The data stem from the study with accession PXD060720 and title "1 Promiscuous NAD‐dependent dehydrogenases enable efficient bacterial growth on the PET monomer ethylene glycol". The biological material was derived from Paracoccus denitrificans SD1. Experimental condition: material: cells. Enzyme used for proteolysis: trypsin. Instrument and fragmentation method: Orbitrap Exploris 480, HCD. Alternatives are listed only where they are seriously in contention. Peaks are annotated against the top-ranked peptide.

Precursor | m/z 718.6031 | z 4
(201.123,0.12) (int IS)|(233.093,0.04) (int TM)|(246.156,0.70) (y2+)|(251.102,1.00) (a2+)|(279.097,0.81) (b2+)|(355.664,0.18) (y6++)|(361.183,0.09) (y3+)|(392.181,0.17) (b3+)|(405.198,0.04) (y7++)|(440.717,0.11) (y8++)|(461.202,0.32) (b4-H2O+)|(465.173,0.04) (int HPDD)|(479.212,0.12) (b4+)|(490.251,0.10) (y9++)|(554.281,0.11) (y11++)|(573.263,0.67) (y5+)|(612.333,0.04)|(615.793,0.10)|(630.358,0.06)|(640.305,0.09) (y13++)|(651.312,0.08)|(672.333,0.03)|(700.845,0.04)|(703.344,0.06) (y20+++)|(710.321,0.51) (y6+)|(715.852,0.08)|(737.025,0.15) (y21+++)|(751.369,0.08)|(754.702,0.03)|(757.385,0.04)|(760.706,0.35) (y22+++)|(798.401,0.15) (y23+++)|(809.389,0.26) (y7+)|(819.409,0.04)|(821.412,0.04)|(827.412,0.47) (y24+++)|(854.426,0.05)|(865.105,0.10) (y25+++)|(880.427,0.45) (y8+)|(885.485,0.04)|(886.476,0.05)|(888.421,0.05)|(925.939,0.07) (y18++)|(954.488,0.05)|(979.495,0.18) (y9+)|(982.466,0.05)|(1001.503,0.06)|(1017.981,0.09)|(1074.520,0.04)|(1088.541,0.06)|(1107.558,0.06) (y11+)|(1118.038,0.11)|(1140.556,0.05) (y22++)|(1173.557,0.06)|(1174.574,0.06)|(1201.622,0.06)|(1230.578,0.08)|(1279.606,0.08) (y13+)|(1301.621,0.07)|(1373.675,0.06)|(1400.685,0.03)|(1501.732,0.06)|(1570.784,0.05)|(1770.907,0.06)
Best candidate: DYISIATTRPETMLGDGAVAVHPDDAR
Confidence in the match: 99%
PTMs: none; Monoisotopic mass: 2870.3869 Da; Mass error: -1.2 ppm; Bonds covered: 16 of 26; Residues the ladder does not order: D1-Y2, T8-R9, P10-L14, G15-D16, G17-A18, P23-D24, A26-R27